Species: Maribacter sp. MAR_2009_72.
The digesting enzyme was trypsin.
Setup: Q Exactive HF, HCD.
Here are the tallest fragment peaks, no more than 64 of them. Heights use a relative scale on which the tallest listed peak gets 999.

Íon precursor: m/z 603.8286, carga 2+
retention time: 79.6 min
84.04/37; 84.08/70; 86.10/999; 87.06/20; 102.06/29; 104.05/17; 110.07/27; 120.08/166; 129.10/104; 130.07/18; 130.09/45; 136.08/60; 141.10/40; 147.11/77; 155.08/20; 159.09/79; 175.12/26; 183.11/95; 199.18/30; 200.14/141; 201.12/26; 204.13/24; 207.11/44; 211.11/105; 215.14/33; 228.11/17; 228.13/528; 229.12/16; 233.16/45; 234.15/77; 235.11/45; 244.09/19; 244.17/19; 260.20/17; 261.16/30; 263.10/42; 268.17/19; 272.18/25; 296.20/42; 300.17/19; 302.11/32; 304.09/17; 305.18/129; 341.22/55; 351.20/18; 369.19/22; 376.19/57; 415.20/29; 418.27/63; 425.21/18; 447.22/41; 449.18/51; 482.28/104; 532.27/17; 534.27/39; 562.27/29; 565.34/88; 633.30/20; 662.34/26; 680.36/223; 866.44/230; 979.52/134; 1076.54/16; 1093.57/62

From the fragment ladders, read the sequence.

Charge 2+ and m/z 603.8286 put the neutral mass of the precursor at 1205.643 Da.

y series from the C-terminal end, starting value H2O + H+ (19.018):
y1 147.11: +128.09 = K
y2 234.15: +87.04 = S
y3 305.18: +71.03 = A
y4 418.27: +113.09 = L/I
y5 565.34: +147.07 = F
y6 680.36: +115.02 = D
y7 866.44: +186.08 = W
y8 979.52: +113.08 = L/I
y9 1093.57: +114.05 = N
From the last y ion up to MH+: 113.08 = L/I

b ions: N-terminus first, starting mass one proton (1.007):
b2 228.13: +227.12 = possibly A + R, or L/I + N, or Q + V
b3 341.22: +113.09 = L/I

We match the spectrum to INLWDFIASK, calculated mass 1205.644 Da. The ladders do not distinguish L from I.

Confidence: 99%
Peaks accounted for: y1 = 147.11, y2 = 234.15, y3 = 305.18, y4 = 418.27, y5 = 565.34, y6 = 680.36, y7 = 866.44, y8 = 979.52, y9 = 1093.57, b2 = 228.13, b3 = 341.22, y1-H2O = 129.10, y1-NH3 = 130.09, y7-NH3++ = 425.21, y9-NH3 = 1076.54, b2-NH3 = 211.11, a2 = 200.14, internal FI-CO = 233.16, internal DF-CO = 235.11, internal FI = 261.16, internal DF = 263.10, internal LW-CO = 272.18, internal LW = 300.17, internal WD = 302.11, internal DFI = 376.19, internal LWD = 415.20, internal WDF = 449.18, internal LWDF = 562.27, immonium K-NH3 = 84.08, immonium L/I = 86.10, immonium N = 87.06, immonium F = 120.08, immonium W = 159.09